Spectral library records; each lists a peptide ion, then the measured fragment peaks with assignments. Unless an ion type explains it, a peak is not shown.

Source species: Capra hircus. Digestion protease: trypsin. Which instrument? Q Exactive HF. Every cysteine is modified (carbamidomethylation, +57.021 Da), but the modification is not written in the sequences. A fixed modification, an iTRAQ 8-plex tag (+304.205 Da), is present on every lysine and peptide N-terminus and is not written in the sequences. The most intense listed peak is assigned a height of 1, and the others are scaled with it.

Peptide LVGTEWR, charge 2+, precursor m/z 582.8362
102.055(0.110) [Imm-E]
112.087(0.112) [Imm-R-NH3]
141.066(0.047) [int GT-H2O]
157.097(0.048) [int VG]
158.093(0.284) [y(1)-NH3]
159.077(0.033) [int GT]
159.091(0.456) [Imm-W]
175.119(0.691) [y(1)]
240.135(0.037) [int VGT-H2O]
258.143(0.027) [int VGT]
298.118(0.051) [int EW-H2O]
305.210(0.196) [whole tag]
316.129(0.029) [int EW]
344.173(0.347) [y(2)-NH3]
361.198(1.000) [y(2)]
387.188(0.035) [int VGTE]
390.298(0.152) [a(1)]
418.293(0.644) [b(1)]
473.215(0.040) [y(3)-NH3]
474.199(0.039) [int GTEW]
489.368(0.039) [a(2)]
490.242(0.075) [y(3)]
517.364(0.177) [b(2)]
573.273(0.040) [y(4)-H2O]
574.375(0.094) [b(3)]
591.290(0.048) [y(4)]
630.301(0.031) [y(5)-H2O]
631.284(0.068) [y(5)-NH3]
648.309(0.548) [y(5)]
657.420(0.126) [b(4)-H2O]
675.426(0.078) [b(4)]
729.369(0.031) [y(6)-H2O]
730.353(0.052) [y(6)-NH3]
747.379(0.520) [y(6)]
786.458(0.043) [b(5)-H2O]
804.470(0.126) [b(5)]
Confidence: very strong, 99%